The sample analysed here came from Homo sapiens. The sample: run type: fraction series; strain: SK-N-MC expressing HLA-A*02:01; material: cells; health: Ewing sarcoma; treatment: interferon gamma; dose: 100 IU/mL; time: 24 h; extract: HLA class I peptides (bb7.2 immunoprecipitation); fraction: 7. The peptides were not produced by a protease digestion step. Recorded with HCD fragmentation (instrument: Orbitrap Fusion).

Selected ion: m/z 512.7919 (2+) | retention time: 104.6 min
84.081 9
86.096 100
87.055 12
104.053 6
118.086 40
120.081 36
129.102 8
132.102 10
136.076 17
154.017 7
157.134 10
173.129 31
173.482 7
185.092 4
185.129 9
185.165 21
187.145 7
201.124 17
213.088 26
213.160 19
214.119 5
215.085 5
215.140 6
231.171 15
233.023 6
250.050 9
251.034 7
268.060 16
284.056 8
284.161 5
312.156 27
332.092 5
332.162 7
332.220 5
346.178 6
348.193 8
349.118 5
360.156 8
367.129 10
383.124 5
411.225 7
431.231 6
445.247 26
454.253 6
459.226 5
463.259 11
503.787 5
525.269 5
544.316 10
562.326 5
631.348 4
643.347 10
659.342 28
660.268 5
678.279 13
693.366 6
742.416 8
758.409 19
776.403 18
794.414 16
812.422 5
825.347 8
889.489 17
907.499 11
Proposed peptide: VLYSVMTLV
P(correct): 99%
Explained intensity: 46%
Backbone bonds with an ion: 6 of 8
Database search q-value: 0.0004
Protein's organism: Homo sapiens
Fragment annotation:
86.10 → immonium L/I
104.05 → immonium M
118.09 → y1
136.08 → immonium Y
185.17 → a2
187.15 → int. TL-CO
213.16 → b2
215.14 → int. TL
231.17 → y2
332.22 → y3
346.18 → int. MTL
445.25 → b4-H2O
463.26 → b4
503.79 → precursor-H2O++
544.32 → b5-H2O
562.33 → b5
631.35 → y6-H2O
693.37 → b6
776.40 → b7-H2O
794.41 → b7
812.42 → y7
889.49 → b8-H2O
907.50 → b8